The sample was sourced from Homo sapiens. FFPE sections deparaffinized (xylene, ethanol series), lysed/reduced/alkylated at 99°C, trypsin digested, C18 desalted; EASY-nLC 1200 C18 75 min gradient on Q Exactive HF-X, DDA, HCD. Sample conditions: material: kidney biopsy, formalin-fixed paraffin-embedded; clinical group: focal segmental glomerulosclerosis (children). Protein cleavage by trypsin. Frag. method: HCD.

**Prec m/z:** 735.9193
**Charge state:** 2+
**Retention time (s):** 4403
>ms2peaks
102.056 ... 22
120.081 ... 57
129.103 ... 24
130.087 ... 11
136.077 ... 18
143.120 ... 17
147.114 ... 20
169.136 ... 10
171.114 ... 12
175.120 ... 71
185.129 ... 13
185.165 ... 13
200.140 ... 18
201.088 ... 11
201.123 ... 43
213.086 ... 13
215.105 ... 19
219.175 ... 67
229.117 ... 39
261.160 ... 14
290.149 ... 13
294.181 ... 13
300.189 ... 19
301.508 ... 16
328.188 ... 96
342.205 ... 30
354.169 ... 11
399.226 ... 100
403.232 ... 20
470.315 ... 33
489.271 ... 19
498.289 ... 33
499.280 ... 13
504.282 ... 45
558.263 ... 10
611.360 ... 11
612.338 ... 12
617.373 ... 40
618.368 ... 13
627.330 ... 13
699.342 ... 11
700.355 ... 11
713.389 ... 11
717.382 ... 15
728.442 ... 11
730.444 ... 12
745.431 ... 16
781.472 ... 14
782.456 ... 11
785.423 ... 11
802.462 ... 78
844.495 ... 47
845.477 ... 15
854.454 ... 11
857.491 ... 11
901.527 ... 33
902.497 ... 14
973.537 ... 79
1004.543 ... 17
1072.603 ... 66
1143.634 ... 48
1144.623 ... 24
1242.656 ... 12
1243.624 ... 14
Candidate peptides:
#1 [Formyl]-SVLAVENLLTLDR: 85%
Elemental formula: C64H111N17O22; Calculated mass: 1469.8090 Da; Error: +10.3 ppm; Cleavages seen: 11 of 12; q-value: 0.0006; Measured neutral mass: 1469.824 Da
Peaks accounted for: 175.120 [y1], 290.149 [y2], 403.232 [y3], 504.282 [y4], 617.373 [y5], 730.444 [y6], 844.495 [y7], 973.537 [y8], 1072.603 [y9], 1143.634 [y10], 215.105 [b2], 328.188 [b3], 399.226 [b4], 498.289 [b5], 627.330 [b6], 854.454 [b8], 300.189 [a3], 143.120 [int(AV-CO)], 171.114 [int(AV)], 185.129 [int(LA)], 201.123 [int(VE-CO)], 229.117 [int(VE)], 102.056 [E immonium]